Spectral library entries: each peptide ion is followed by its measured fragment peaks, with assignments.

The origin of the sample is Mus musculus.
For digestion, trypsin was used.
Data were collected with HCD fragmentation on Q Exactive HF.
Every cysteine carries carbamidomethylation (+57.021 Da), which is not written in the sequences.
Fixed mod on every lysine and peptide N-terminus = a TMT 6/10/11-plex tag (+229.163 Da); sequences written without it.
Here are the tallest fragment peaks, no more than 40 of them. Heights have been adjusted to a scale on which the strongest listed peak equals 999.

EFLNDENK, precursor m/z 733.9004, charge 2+
120.081  61 (imm(F))
134.993  67
138.055  327
168.065  71
173.150  37
176.160  30
178.053  34
186.153  77
188.160  114
189.999  24
204.086  35
210.025  24
230.164  24
230.170  999 (tag ion)
230.176  68
248.181  564
248.187  71
276.018  36
301.423  166
331.217  145 (a_1)
334.200  99
350.195  111
359.212  270 (b_1)
376.275  144 (y_1)
382.166  57
392.223  78
410.162  34
478.286  90 (a_2)
489.362  26
490.319  75 (y_2)
506.281  165 (b_2)
523.191  237
591.369  65 (a_3)
601.349  26 (b_3-18)
619.363  193 (b_3)
643.216  26
723.795  28
848.434  204 (b_5)
1310.669  32
1312.664  31
Match probability: 0.99

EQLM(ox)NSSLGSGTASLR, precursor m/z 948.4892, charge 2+
158.092  195 (y_1-17)
173.128  159
175.119  787 (y_1)
188.160  118
230.170  982 (tag ion)
271.176  107 (y_2-17)
288.203  97 (y_2)
301.421  98
331.217  501 (a_1)
358.208  122 (y_3-17)
359.212  959 (b_1)
376.239  108
446.272  133 (y_4)
459.276  347 (a_2)
487.271  999 (b_2)
572.361  374 (a_3)
600.355  448 (b_3)
604.342  110 (y_6)
683.393  161 (b_4-64)
748.395  184 (y_8)
797.437  125 (b_5-64)
861.478  117 (y_9)
881.473  143
881.949  134
884.468  99 (b_6-64)
907.984  92
916.991  610
971.501  104 (b_7-64)
972.503  117 (b_7-64 13C)
1036.548  119
1149.585  157 (y_12)
1150.589  184 (y_12 13C)
1232.623  210 (y_13-64)
1233.626  335
1346.710  190
1474.770  170
1603.812  118
1657.827  113
1674.848  370
1677.857  303
Match probability: 0.99